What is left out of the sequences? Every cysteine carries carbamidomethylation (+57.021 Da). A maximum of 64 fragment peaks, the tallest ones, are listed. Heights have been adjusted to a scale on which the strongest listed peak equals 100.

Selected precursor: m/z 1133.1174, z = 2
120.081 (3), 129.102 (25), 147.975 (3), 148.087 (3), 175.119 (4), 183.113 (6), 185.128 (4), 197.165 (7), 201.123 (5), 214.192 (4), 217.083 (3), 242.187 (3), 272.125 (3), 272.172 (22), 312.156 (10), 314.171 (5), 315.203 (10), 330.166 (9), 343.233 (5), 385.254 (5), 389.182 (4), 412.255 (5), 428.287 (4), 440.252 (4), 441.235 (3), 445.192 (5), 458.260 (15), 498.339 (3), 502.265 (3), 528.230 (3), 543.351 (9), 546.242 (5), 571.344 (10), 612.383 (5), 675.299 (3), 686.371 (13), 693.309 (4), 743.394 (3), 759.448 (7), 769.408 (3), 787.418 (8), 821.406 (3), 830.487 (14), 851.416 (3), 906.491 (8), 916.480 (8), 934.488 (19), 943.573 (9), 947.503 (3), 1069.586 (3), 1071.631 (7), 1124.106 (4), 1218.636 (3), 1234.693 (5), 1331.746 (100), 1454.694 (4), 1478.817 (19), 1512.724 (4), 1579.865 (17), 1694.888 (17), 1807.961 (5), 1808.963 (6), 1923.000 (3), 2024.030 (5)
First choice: KITDIDTFPYQIAFNLIPR [high]
Modifications: none; Formula: C107H165N25O29; Precursor mass error: -0.1 ppm; Cleavages seen: 17 of 18
Fragment matches:
y11 1331.746
y2 272.172
y12 1478.817
b8 934.488
y13 1579.865
y14 1694.888
b4 458.260
y7 830.487
b6 686.371
b5 571.344
ITD-H2O internal 312.156
ITD internal 330.166
y8 943.573
a5 543.351
a8 906.491
b8-H2O 916.480
b7 787.418
y6 759.448
y9 1071.631
y15 isotope 1808.963
y15 1807.961
TDID internal 445.192
y10 1234.693
y17 2024.030
b3 343.233
y3 385.254
y5 612.383
a2 214.192
y1 175.119
b4-H2O 440.252
PYQ internal 389.182
p-H2O²⁺ 1124.106
IA internal 185.128
TD internal 217.083
y4 498.339
y16 1923.000
imm(F) 120.081
b7-H2O 769.408
PYQI internal 502.265
b2 242.187
b4-NH3 441.235

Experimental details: Biological source: Dehalobacter restrictus. The digest was prepared with trypsin. Run on Orbitrap Exploris 480, fragmented with HCD.